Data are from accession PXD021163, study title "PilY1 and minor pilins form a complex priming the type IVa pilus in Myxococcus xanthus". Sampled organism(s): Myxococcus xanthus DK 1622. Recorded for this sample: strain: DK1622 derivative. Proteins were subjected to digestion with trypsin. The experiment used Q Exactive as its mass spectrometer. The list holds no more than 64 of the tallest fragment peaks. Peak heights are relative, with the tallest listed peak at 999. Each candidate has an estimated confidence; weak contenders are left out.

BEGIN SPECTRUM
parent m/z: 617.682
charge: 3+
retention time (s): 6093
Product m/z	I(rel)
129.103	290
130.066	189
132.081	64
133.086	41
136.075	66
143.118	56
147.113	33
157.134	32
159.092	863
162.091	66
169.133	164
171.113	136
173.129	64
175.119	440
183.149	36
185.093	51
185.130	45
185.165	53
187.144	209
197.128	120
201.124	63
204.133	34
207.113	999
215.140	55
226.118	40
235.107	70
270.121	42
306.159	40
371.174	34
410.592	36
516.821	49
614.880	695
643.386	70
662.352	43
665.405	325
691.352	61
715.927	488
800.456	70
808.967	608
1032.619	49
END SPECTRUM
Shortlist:
  SFWTTPVTFGVLALRR 0.90
Modifications: none
Calculated monoisotopic mass: 1850.0203 Da
Intensity explained: 75%
Bond coverage: 6 of 15
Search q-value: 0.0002
Source protein: Uncharacterized protein (MXAN_4181, Q1D4R7)
Organism: Myxococcus xanthus
Residues the ladder does not order: S1-F2, P6-V7, T8-R15
Interpreted peaks: LA-CO internal at 157.13, W immonium at 159.09, PV-CO internal at 169.13, VT-CO internal at 173.13, y1 at 175.12, LA internal at 185.13, PV internal at 197.13, VT internal at 201.12, a2 at 207.11, b2 at 235.11, y9^2+ at 516.82, y11^2+ at 614.88, y12^2+ at 665.41, y13^2+ at 715.93, y14-NH3^2+ at 800.46, y14^2+ at 808.97, y9 at 1032.62